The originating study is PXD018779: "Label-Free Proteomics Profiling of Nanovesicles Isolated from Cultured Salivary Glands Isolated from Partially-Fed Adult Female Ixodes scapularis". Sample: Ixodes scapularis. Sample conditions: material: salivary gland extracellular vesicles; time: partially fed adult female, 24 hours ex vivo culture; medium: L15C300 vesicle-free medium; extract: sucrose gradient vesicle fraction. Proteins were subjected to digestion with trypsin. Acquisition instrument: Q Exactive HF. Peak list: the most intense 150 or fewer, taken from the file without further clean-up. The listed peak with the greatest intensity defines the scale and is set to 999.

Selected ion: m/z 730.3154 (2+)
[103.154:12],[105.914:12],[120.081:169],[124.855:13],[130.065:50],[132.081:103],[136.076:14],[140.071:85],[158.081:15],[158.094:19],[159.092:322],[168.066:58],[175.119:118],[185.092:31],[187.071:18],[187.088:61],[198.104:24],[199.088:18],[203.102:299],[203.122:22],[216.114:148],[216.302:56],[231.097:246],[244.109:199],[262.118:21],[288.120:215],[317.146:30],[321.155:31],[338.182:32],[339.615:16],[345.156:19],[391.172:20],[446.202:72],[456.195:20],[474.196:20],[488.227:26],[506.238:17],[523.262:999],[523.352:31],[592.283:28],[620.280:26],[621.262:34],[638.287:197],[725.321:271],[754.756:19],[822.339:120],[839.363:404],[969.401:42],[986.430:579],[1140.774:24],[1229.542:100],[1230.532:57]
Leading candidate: TEGWFNSN(+0.98)GQYR
Confidence: near certain, 99%
Mods: deamidation on N8
Elemental formula: C64H86N18O22
Bonds covered: 9 of 11
From protein: Secreted protein, putative (8038114, B7Q9Z8)
Species: Ixodes scapularis
Residues whose order the peaks leave open: T1-E2, G9-Q10
Identified fragments:
| m/z | ion |
|---|---|
| 120.081 | imm F |
| 136.076 | imm Y |
| 158.094 | y1-NH3 |
| 159.092 | imm W |
| 175.119 | y1 |
| 187.071 | int. EG |
| 203.102 | a2 |
| 216.114 | int. GW-CO |
| 231.097 | b2 |
| 244.109 | int. GW |
| 262.118 | int. FN |
| 288.120 | b3 |
| 321.155 | y2-NH3 |
| 338.182 | y2 |
| 446.202 | a4 |
| 456.195 | b4-H2O |
| 474.196 | b4 |
| 506.238 | y4-NH3 |
| 523.262 | y4 |
| 621.262 | b5 |
| 638.287 | y5 |
| 725.321 | y6 |
| 822.339 | b7 |
| 839.363 | y7 |
| 969.401 | y8-NH3 |
| 986.430 | y8 |
| 1229.542 | y10 |